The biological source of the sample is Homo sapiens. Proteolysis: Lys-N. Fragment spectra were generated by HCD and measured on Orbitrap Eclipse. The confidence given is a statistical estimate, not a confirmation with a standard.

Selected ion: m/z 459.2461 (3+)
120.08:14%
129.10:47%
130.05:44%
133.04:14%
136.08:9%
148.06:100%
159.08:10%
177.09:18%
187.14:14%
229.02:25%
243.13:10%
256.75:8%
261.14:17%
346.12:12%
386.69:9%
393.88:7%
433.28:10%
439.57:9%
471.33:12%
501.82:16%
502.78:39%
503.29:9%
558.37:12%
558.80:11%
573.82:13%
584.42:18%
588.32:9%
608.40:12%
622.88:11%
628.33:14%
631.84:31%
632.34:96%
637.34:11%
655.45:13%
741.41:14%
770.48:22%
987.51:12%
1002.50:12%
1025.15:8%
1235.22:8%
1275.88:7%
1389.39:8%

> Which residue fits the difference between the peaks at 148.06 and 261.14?
Delta = 113.08; match: leucine or isoleucine (L/I) (residue mass 113.08).

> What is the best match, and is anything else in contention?
KKITIADC(cam)GQLE
Conf.: very high

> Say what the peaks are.
148.06 = y1, 129.10 = b2^2, 130.05 = y1-18, 770.48 = b7, 584.42 = b5, 261.14 = y2, 133.04 = immonium C(cam), 655.45 = b6, 346.12 = internal-C(cam)GQ, 471.33 = b4, 987.51 = b9, 243.13 = y2-18

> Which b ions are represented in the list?
b2, b4, b5, b6, b7 and b9.

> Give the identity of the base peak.
The ion at m/z 148.06 is y1, corresponding to the last residue (E), charge 1+.